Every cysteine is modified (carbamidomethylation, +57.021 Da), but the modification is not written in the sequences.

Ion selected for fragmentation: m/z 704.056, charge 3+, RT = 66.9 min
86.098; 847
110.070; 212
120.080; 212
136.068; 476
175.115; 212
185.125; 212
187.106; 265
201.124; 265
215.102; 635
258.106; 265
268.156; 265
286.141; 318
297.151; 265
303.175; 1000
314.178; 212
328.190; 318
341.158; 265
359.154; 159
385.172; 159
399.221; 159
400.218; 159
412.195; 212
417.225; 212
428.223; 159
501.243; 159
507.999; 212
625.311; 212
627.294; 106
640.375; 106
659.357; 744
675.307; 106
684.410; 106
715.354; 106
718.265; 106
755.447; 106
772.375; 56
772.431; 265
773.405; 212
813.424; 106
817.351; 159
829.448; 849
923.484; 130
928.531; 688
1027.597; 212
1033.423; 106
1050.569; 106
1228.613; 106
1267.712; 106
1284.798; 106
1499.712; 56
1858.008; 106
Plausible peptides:
* DVILAATAADAAVVGIGAIDQR, 99%
Modifications: none | Elemental formula: C91H156N26O31 | Bonds covered: 11 of 21 | Measured neutral mass: 2109.146 Da | Order taken from the database: D1-V2, L4-T7, A9-A12, G17-D20
Peak annotations: 175.115 [y1 +R], 303.175 [y2 +Q], 659.357 [y6], 772.431 [y7 +I], 829.448 [y8 +G], 928.531 [y9 +V], 1027.597 [y10 +V], 215.102 [b2 +DV], 328.190 [b3 +I], 684.410 [b7], 755.447 [b8 +A], 286.141 [y2-NH3], 1267.712 [y13-NH3], 923.484 [b10-H2O], 187.106 [a2], 258.106 [internal AAD], 359.154 [internal TAAD], 428.223 [internal AIDQ], 86.098 [immonium L/I]

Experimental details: The digestion used trypsin.